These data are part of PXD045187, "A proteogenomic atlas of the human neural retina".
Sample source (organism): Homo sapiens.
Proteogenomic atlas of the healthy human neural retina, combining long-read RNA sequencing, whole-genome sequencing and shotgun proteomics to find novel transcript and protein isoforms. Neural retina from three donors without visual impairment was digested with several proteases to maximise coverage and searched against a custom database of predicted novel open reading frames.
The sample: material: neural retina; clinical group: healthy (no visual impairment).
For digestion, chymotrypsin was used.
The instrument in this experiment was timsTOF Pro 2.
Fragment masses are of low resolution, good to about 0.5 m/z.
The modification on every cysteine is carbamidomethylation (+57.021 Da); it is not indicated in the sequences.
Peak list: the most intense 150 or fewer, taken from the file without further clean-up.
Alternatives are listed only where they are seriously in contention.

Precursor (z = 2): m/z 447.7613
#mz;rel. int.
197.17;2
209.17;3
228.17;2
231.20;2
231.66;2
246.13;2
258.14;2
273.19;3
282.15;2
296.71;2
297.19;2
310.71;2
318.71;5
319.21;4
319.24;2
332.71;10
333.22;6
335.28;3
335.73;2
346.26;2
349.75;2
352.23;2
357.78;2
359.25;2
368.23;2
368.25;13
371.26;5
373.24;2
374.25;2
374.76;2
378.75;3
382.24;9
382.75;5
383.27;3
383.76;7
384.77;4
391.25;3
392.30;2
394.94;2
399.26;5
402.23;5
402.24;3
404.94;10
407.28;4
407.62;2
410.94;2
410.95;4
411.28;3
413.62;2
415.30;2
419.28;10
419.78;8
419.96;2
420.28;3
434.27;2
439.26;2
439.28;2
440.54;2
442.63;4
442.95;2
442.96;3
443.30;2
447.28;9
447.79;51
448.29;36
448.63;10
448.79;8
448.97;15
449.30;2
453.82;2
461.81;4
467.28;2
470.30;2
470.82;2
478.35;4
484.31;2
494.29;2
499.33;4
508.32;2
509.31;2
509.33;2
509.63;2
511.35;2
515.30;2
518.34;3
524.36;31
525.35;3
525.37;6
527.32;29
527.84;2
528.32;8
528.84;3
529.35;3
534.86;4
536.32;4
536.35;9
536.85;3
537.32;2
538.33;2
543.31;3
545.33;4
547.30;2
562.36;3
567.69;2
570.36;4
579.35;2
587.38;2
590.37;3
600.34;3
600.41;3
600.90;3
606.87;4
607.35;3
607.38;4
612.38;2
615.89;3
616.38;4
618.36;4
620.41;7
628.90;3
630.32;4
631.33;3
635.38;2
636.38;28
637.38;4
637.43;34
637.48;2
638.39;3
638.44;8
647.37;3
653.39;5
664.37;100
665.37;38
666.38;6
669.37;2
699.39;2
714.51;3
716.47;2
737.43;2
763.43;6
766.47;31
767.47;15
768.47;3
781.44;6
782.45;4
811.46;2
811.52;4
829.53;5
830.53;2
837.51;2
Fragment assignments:
664.37  b6
665.37  b6 13C
637.43  y5
524.36  y4
766.47  y6
527.32  b5
636.38  a6
767.47  y6 13C
368.25  y3
332.71  b6^2
419.28  y7^2
382.24  b7^2
763.43  b7
371.26  b4
525.35  y4 13C
647.37  b6-17
837.51  y7
231.20  y2
258.14  b3
Proposed sequence: GAEIRHVL
Confidence in the match: weak
Competing matches: GAELRHVL [weak]
The sequence fits with Ile and with Leu.